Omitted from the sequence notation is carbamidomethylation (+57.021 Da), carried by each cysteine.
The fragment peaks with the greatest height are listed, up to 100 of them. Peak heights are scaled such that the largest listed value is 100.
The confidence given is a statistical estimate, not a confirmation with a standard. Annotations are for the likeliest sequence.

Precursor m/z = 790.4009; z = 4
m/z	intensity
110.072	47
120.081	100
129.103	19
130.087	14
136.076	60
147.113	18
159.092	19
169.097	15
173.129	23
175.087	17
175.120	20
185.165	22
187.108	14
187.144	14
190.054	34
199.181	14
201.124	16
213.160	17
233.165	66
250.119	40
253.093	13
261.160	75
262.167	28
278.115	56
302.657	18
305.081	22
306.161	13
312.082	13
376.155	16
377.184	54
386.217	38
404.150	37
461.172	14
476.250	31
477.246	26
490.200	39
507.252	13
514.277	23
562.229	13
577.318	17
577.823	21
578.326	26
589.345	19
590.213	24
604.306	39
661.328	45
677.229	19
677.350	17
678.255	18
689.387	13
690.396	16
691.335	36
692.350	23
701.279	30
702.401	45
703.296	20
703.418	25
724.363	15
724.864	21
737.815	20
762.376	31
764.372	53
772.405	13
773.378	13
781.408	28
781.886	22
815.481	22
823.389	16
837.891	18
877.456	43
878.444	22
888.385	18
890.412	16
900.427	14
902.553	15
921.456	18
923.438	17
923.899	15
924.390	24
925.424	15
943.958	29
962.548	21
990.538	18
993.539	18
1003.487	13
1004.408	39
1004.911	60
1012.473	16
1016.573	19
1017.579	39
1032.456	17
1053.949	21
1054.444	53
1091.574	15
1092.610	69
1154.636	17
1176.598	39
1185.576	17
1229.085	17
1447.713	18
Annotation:
175.120 → y1
507.252 → y5
604.306 → y6
302.657 → y6^2
661.328 → y7
762.376 → y8
1012.473 → y10
1447.713 → y14
724.363 → y14^2
943.958 → y18^2
1185.576 → y23^2
1229.085 → y24^2
278.115 → b2
377.184 → b3
476.250 → b4
589.345 → b5
250.119 → a2
110.072 → imm H
136.076 → imm Y
724.864 → y14^2 13C
Best hit: NYVVIISDGPTINTSHPPQISYTGPSSTGR
Match probability: 99%
PTMs: none | Calculated mass: 3157.5680 Da | Precursor error: +2.1 ppm | Share of listed intensity explained: 23% | Measured neutral mass: 3157.574 Da

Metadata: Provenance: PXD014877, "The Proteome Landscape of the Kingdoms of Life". Automated in-StageTip (PreOmics iST) lysis, reduction and alkylation at 95 °C, trypsin/LysC digestion; eukaryotic peptides fractionated into 8 high-pH reversed-phase fractions; nanoLC on uPAC micropillar columns, label-free DDA on Q Exactive HF-X. Enzyme used for proteolysis: trypsin. Dissociation method: HCD.